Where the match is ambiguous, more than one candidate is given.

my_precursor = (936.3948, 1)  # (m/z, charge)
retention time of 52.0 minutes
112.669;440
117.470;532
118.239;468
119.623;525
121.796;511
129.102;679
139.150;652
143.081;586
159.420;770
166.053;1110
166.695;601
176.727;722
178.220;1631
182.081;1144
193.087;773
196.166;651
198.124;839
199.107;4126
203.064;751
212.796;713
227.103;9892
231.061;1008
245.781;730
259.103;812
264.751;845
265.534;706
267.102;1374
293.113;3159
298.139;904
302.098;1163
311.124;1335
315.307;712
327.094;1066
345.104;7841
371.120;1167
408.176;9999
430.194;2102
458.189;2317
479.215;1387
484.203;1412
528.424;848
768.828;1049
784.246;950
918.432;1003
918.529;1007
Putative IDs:
* DDNLAPEY	near certain
PTMs: none
Formula: C40H57N9O17
Calculated monoisotopic mass: 935.3872 Da
Precursor mass error: +0.3 ppm
Intensity explained: 44%
Bonds covered: 6 of 7
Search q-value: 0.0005
Protein's organism: Homo sapiens
Stretches of unproven order: none
Ions assigned: 182.081 (y1); 311.124 (y2); 408.176 (y3); 479.215 (y4); 231.061 (b2); 345.104 (b3); 458.189 (b4); 293.113 (y2-H2O); 203.064 (a2); 430.194 (a4); 298.139 (int APE)

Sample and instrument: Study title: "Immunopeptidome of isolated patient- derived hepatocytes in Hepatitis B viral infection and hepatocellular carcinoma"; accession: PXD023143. The sample comes from Homo sapiens. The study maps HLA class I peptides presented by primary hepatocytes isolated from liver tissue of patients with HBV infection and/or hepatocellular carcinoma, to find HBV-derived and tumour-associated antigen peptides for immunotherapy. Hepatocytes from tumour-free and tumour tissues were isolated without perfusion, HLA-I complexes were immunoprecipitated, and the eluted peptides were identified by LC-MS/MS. Conditions of this sample: extract: HLA-I bound peptides (immunoprecipitation). Measurement was carried out with no protease digestion. Note that the data were acquired on Orbitrap Fusion Lumos with HCD fragmentation.